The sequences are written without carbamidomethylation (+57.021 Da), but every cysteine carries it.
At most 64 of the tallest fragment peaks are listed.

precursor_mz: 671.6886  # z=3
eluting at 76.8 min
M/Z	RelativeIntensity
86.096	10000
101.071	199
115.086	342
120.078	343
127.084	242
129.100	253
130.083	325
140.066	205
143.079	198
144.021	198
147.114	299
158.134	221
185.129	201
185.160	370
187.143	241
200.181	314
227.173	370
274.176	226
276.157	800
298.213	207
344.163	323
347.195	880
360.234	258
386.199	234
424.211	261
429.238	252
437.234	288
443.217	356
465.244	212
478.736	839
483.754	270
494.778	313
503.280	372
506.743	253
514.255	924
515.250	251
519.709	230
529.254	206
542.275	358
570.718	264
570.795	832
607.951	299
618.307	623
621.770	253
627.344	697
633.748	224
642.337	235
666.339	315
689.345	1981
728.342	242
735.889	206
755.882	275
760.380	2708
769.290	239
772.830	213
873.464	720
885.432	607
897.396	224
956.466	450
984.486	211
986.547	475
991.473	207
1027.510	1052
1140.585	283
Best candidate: (+43.01)-IQKLDEDAALLAADGVAEK (0.65) / IQK(+43.01)LDEDAALLAADGVAEK (0.10)
Peaks accounted for (best match): 86.10 is imm L/I | 760.38 is y8 | 689.35 is y7 | 1027.51 is b9 | 514.26 is b9++ | 347.20 is y3 | 478.74 is b8++ | 570.80 is b10++ | 276.16 is y2 | 873.46 is y9 | 627.34 is b11++ | 618.31 is y6 | 885.43 is b7 | 986.55 is y10 | 956.47 is b8 | 503.28 is y5 | 227.17 is int. LL | 443.22 is b7++ | 115.09 is int. AA-CO | 147.11 is y1 | 437.23 is y9++ | 1140.59 is b10 | 755.88 is b14++ | 129.10 is a1 | 429.24 is y4-NH3 | 298.21 is int. ALL | 185.13 is int. AL | 101.07 is imm Q | 143.08 is int. AA

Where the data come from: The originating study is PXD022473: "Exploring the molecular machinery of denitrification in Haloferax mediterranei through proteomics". Species sampled: Haloferax mediterranei ATCC 33500. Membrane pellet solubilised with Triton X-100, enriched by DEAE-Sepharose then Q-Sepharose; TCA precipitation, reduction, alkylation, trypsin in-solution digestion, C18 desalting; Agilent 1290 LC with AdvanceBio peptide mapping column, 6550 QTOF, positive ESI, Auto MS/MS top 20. Conditions of this sample: strain: R-4 (ATCC 33500); material: membrane fraction (detergent micelles); genotype: wild type; treatment: anaerobic with 50 mM nitrate (denitrifying); time: 6 days anaerobic incubation; medium: 20% salt water with 0.5% yeast extract; extract: Triton X-100 solubilised membrane proteins; method: reversed-phase peptide LC, positive ESI QTOF, Auto MS/MS. Protein cleavage by trypsin. Fragmentation type: CID.